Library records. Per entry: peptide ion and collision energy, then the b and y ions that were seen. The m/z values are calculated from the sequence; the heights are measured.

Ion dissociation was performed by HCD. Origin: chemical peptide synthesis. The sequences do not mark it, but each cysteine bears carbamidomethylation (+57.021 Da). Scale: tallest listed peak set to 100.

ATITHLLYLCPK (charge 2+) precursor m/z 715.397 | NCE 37
#1 244.166 100 y2
#2 404.196 49 y3
#3 637.367 34 b6
#4 793.428 33 y6
#5 906.512 27 y7
#6 147.113 25 y1
#7 750.451 25 b7
#8 524.283 22 b5
#9 680.344 21 y5
#10 173.092 16 b2
#11 517.280 16 y4
#12 522.289 15 y8^2
#13 1043.571 15 y8
#14 913.514 14 b8
#15 1144.618 8 y9
#16 387.224 6 b4
#17 1026.598 4 b9
#18 572.813 3 y9^2
#19 629.355 3 y10^2
#20 286.176 2 b3
#21 1186.629 1 b10

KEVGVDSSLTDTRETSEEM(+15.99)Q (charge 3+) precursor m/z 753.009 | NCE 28
#1 982.458 100 b18^2
#2 147.076 83 y1
#3 917.937 59 b17^2
#4 1055.976 55 b19^2
#5 294.112 45 y2
#6 809.900 34 b15^2
#7 853.416 25 b16^2
#8 1131.553 12 b11
#9 802.394 11 b8
#10 628.330 10 b6
#11 694.854 8 b13^2
#12 915.478 8 b9
#13 357.213 7 b3
#14 423.154 7 y3
#15 759.376 7 b14^2
#16 513.303 5 b5
#17 715.362 5 b7
#18 258.145 3 b2

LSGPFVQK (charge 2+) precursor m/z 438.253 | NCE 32
#1 762.414 100 y7
#2 675.382 64 y6
#3 275.171 31 y2
#4 374.240 29 y3
#5 618.361 25 y5
#6 201.123 24 b2
#7 258.145 23 b3
#8 521.308 19 y4
#9 309.684 15 y5^2
#10 147.113 11 y1
#11 338.195 3 y6^2
#12 601.334 3 b6